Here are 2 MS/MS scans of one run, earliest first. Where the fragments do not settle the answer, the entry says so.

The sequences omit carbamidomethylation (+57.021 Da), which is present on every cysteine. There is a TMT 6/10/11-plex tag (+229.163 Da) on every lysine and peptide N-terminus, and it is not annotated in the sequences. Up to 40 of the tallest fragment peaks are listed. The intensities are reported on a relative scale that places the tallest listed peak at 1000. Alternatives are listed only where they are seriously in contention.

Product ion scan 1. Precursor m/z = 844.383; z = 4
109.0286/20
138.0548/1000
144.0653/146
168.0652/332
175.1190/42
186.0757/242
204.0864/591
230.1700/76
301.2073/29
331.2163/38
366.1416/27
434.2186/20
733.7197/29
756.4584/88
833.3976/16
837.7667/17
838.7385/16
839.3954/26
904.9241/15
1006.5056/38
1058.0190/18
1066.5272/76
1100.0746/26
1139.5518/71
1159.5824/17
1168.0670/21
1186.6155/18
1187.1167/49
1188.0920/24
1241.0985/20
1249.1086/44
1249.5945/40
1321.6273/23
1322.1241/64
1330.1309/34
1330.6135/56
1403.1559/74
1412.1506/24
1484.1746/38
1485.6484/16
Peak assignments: nothing assigned
Candidate sequences: not identified

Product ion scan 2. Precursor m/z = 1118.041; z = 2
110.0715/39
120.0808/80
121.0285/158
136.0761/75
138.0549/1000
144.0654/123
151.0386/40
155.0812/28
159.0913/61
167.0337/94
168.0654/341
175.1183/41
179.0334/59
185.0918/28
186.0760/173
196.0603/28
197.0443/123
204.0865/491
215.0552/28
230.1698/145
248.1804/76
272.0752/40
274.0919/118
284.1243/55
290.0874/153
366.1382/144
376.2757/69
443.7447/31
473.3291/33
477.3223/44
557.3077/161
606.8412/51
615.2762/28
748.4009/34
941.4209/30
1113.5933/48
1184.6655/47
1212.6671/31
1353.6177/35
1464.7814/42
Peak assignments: nothing assigned
Candidate sequences: none found

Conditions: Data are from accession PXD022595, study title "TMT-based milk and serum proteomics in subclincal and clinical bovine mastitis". The sample is from Bos taurus. Naturally occurring bovine mastitis was studied by quantifying milk and serum proteome changes in healthy cows, cows with subclinical mastitis and cows with clinical mastitis. Samples from individual cows were TMT sixplex labelled together with a pooled internal standard and analysed by shotgun LC-MS/MS; these runs are the serum sets. BCA protein assay; 35 µg protein reduced (DTT), alkylated (IAA), acetone-precipitated, trypsin-digested; TMT sixplex labelling with pooled internal standard; DDA LC-MS/MS on Q Exactive. Sample conditions: material: serum. Protease: trypsin. Recorded on Q Exactive.